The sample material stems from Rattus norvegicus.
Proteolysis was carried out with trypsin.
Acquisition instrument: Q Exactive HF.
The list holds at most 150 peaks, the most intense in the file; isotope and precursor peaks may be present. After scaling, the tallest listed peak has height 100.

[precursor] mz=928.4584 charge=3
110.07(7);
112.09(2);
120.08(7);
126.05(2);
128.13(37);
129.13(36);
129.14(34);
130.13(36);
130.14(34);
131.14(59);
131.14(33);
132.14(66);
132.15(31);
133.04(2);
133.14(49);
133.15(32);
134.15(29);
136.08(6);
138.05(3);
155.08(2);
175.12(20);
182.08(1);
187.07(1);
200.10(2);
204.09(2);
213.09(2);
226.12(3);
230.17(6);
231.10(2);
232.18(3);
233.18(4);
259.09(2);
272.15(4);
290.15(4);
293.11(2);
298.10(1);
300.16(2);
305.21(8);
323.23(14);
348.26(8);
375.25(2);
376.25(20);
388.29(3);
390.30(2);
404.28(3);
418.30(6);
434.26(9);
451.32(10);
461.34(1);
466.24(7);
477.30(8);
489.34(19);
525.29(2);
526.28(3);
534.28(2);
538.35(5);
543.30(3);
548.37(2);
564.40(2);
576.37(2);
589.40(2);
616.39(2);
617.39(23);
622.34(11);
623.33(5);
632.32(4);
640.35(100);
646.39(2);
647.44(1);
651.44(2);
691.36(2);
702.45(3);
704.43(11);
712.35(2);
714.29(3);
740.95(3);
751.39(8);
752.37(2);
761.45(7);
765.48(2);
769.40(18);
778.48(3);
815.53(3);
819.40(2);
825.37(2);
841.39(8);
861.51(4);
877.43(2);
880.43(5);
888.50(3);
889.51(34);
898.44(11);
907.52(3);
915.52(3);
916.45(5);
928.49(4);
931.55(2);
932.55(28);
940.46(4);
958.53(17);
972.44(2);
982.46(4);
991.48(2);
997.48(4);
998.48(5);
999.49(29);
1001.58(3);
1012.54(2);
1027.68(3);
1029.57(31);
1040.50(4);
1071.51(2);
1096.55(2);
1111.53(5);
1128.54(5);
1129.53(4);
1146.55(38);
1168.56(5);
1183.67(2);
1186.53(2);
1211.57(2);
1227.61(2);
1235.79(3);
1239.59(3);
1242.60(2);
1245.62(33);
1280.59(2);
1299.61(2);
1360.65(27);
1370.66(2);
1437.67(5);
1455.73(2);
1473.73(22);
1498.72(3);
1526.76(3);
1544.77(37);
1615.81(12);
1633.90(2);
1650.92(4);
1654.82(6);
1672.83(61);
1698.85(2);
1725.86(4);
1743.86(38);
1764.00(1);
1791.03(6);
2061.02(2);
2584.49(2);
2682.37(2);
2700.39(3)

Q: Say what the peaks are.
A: 175.12 [y1], 290.15 [y2], 543.30 [y4], 272.15 [y4++], 640.35 [y5], 769.40 [y6], 898.44 [y7], 999.49 [y8], 1146.55 [y9], 1245.62 [y10], 1360.65 [y11], 1473.73 [y12], 1544.77 [y13], 1615.81 [y14], 1672.83 [y15], 1743.86 [y16], 376.25 [b1], 489.34 [b2], 617.39 [b3], 704.43 [b4], 761.45 [b5], 889.51 [b6], 1040.50 [b7], 1111.53 [b8], 1168.56 [b9], 1239.59 [b10], 525.29 [y4-H2O], 526.28 [y4-NH3], 622.34 [y5-H2O], 751.39 [y6-H2O], 752.37 [y6-NH3], 880.43 [y7-H2O], 982.46 [y8-NH3], 1128.54 [y9-H2O], 1227.61 [y10-H2O], 1455.73 [y12-H2O], 1526.76 [y13-H2O], 1654.82 [y15-H2O], 1725.86 [y16-H2O], 348.26 [a1], 461.34 [a2], 589.40 [a3], 861.51 [a6], 200.10 [internal AGA], 213.09 [internal TE-H2O], 231.10 [internal TE], 259.09 [internal EE], 300.16 [internal ALD], 466.24 [internal PPRD], 112.09 [Imm-R-NH3], 120.08 [Imm-F], 305.21 [tag ion], 128.13 [reporter ion], 129.13 [reporter ion], 129.14 [reporter ion], 130.13 [reporter ion], 130.14 [reporter ion], 131.14 [reporter ion], 131.14 [reporter ion], 132.14 [reporter ion], 132.15 [reporter ion], 133.14 [reporter ion], 133.15 [reporter ion], 134.15 [reporter ion]

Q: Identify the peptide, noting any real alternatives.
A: [+304.2071]-ALQSGQC[+47.9847]AGAALDVFTEEPPRDR
Confidence in the match: highly likely, 90%

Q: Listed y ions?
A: y1, y2, y4, y5, y6, y7, y8, y9, y10, y11, y12, y13, y14, y15 and y16.

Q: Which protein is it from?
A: D-3-phosphoglycerate dehydrogenase (Phgdh, O08651), residues 248 to 270.

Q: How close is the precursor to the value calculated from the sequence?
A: The theoretical m/z is 928.4578, which gives an error of +0.6 ppm.

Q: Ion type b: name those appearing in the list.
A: b1, b2, b3, b4, b5, b6, b7, b8, b9 and b10.